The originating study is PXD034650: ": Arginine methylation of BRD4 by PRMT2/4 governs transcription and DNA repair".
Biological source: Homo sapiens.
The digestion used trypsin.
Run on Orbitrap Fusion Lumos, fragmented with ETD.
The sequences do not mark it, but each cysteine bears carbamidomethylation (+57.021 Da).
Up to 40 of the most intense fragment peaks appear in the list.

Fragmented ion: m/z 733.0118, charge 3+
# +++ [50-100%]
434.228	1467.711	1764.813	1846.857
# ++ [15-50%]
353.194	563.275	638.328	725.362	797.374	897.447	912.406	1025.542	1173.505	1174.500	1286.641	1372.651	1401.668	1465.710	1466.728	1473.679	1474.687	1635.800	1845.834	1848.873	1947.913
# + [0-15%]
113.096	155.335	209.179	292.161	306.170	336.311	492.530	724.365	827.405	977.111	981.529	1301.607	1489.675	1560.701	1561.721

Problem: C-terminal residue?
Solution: Residue: arginine (R).

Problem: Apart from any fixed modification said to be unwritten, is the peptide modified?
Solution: The answer is no.

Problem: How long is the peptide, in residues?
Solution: The peptide has 20 residues.

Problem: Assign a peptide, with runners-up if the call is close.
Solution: HPTTPSSTAKSSSDSFEQFR
How sure: firm, 99%
Alternatives: nothing close

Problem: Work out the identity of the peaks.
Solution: 306.170 z2, 434.228 z3, 563.275 z4, 797.374 z6, 912.406 z7, 1173.505 z10, 1301.607 z11, 1473.679 z13, 1560.701 z14, 1845.834 z17, 353.194 c3, 638.328 c6, 725.362 c7, 897.447 c9, 1025.542 c10, 1286.641 c13, 1401.668 c14, 1764.813 c17, 1174.500 z10+H, 1474.687 z13+H, 1561.721 z14+H, 1846.857 z17+H, 1947.913 z18+H

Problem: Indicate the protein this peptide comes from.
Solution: Bromodomain-containing protein 4 (BRD4, O60885), residues 1209 to 1228.